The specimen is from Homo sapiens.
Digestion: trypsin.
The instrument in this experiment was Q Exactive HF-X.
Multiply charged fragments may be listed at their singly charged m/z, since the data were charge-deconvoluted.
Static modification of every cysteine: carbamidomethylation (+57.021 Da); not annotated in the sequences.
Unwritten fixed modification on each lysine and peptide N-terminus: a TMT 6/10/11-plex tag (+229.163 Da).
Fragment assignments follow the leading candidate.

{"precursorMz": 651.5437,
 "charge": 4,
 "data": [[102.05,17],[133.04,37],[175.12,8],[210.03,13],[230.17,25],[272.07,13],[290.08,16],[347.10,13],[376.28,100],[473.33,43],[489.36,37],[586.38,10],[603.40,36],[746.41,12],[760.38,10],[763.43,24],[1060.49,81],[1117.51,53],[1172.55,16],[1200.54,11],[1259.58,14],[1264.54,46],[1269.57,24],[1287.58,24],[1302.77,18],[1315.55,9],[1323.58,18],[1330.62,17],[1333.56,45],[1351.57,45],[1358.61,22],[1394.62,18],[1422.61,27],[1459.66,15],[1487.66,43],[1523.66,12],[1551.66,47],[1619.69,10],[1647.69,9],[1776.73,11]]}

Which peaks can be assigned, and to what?
ion	m/z
imm(E)	102.05
imm(C(cam))	133.04
intact tag	230.17
int. EC-H2O	272.07
int. EC	290.08
y1	376.28
y2	489.36
y3-NH3	586.38
y3	603.40
y4-NH3	746.41
b5	760.38
y4	763.43
b9	1060.49
b10	1117.51
b11-CH4SO	1200.54
b11	1264.54
b12-CH4SO	1287.58
a12	1323.58
b12-H2O	1333.56
b12	1351.57
b13-CH4SO	1358.61
a13	1394.62
b13	1422.61
b14-CH4SO	1487.66
a14	1523.66
b14	1551.66
b15-CH4SO	1647.69
b16-CH4SO	1776.73

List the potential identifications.
GSDRDGGADGM(+15.99)SAECECNIK, near certain

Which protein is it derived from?
Desmoglein-1 (DSG1, Q02413), residues 239 to 258.

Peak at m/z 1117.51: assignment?
m/z 1117.51 is assigned as b10, that is, the first 10 residues (GSDRDGGADG), charge 1+.